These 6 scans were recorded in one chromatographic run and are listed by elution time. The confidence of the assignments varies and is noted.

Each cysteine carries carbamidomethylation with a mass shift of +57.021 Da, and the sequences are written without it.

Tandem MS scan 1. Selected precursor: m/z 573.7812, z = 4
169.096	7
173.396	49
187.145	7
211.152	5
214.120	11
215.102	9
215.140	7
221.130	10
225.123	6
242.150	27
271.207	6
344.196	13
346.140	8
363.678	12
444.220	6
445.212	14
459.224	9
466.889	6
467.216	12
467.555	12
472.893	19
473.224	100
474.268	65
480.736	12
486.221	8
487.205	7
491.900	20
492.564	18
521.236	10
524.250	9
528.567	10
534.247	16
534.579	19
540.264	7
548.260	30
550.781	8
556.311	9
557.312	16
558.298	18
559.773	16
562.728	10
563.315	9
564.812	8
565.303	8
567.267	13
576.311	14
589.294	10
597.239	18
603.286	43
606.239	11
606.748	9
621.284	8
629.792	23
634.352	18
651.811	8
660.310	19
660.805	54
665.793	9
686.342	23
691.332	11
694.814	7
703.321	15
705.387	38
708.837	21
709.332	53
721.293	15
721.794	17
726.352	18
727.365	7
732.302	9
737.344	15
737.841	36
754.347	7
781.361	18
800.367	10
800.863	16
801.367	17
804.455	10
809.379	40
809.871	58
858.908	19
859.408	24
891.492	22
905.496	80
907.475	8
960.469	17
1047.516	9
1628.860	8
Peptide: VNFTIVGSGPN[Deamidated]SASPHHDPTTR 80% / VN[Deamidated]FTIVGSGPNSASPHHDPTTR 15%
These differ only in where the modification sits.
From protein: Putative peptidase (FEAC_01050, A0A0D8FXW7); Residues: 196-217
Explained peaks (first sequence):
473.22 → y13+++
474.27 → y4
809.87 → y16++
660.81 → y12++
709.33 → y13++
603.29 → y11++
737.84 → y14++
859.41 → y17++
558.30 → b5-NH3
726.35 → y6
781.36 → y15++
801.37 → y16-NH3++
960.47 → y8
559.77 → y10++
800.86 → y16-H2O++
557.31 → b5-H2O
445.21 → b4-NH3
363.68 → y6++
480.74 → y8++
214.12 → b2
589.29 → y5
521.24 → y15+++
524.25 → y9++
1047.52 → y9
215.14 → internal-TI
487.21 → internal-PHHD
187.15 → internal-TI-CO
444.22 → b4-H2O

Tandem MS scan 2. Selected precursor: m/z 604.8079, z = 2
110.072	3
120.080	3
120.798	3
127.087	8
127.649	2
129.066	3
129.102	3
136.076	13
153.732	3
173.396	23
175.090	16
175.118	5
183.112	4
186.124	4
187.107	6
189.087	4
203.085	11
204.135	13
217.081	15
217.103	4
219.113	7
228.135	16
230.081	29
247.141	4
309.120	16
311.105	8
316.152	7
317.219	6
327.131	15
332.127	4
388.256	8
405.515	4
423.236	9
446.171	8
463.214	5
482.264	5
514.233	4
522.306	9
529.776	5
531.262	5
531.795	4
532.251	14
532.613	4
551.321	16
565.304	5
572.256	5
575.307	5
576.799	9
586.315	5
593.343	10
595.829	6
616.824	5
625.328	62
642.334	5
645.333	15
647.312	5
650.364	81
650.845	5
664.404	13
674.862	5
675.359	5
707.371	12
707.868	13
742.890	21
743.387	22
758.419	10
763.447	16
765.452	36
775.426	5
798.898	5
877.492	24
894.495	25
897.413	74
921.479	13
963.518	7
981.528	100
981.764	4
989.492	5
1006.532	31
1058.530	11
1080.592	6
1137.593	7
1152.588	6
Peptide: AMENLGAVTFR 99%
Calculated mass: 1207.6019 Da; Bond coverage: 8 of 10; From protein: Aminopeptidase (pepN, A0A0D8FXE1); Residues: 266-276; Cleavage: one end was not made by the enzyme
Explained peaks:
650.36 → y6
1006.53 → y9
877.49 → y8
763.45 → y7
228.14 → internal-GAV
175.09 → a2
203.09 → b2
593.34 → y5
522.31 → y4
423.24 → y3
446.17 → b4
175.12 → y1
332.13 → b3
120.08 → imm. F

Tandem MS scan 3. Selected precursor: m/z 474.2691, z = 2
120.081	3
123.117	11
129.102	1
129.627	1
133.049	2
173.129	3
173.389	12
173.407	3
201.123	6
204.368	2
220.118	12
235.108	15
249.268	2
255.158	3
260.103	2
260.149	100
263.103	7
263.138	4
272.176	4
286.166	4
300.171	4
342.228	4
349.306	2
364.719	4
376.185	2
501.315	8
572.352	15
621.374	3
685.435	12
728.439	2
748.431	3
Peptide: DFLAINVR 60%
Explained peaks:
572.35 → y5
235.11 → a2
685.44 → y6
501.32 → y4
263.10 → b2
120.08 → imm. F
376.19 → b3

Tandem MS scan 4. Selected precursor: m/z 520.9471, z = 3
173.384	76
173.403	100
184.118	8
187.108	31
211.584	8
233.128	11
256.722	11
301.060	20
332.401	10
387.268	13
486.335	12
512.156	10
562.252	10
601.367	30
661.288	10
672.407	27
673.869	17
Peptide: DVPYTEALADVLVR 90%
Calculated mass: 1559.8195 Da; Bond coverage: 5 of 13; From protein: 2,3-bisphosphoglycerate-dependent phosphoglycerate mutase (gpmA, A0A0D8FVC7); Residues: 145-158; Cleavage: one end was not made by the enzyme
Explained peaks:
187.11 → a2
601.37 → y5
672.41 → y6
673.87 → y12++
387.27 → y3
486.34 → y4
562.25 → internal-PYTEA

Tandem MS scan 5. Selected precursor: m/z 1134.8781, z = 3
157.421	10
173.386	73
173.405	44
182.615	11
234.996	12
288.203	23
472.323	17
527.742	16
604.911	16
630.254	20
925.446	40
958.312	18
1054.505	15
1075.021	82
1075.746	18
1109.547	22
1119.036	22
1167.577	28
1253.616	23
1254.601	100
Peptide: ADDRGDPVVQ[Deamidated]LSPPLVCESEQFDEM[Oxidation]VAILR 80%
Explained peaks:
1254.60 → b12
1075.02 → y18++
925.45 → b9
1167.58 → b11
288.20 → y2
1109.55 → y9
630.25 → b6
472.32 → y4
527.74 → b10++

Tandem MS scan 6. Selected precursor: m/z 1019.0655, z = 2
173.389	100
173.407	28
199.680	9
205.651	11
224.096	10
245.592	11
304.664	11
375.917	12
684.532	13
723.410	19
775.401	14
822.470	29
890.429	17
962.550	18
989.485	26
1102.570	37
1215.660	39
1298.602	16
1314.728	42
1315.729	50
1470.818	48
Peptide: LPVEQGVVILVDDVIQ[Deamidated]SGR 80%
Explained peaks:
1315.73 → y12 iso1
1470.82 → y14
1314.73 → y12
1215.66 → y11
1102.57 → y10
822.47 → b8
989.49 → y9
723.41 → b7
890.43 → y8
775.40 → y7

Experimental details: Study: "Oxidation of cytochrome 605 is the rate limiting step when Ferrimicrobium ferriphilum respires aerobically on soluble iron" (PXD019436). The sample derives from Ferrimicrobium acidiphilum DSM 19497. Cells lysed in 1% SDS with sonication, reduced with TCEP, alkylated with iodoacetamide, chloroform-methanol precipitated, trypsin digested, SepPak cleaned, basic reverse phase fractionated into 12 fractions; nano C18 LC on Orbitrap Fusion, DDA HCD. Experimental condition: run type: fraction series; strain: DSM 19497; material: cells; fraction: basic reverse phase fraction 10. The protein sample was treated with trypsin for digestion. Setup: Orbitrap Fusion, HCD.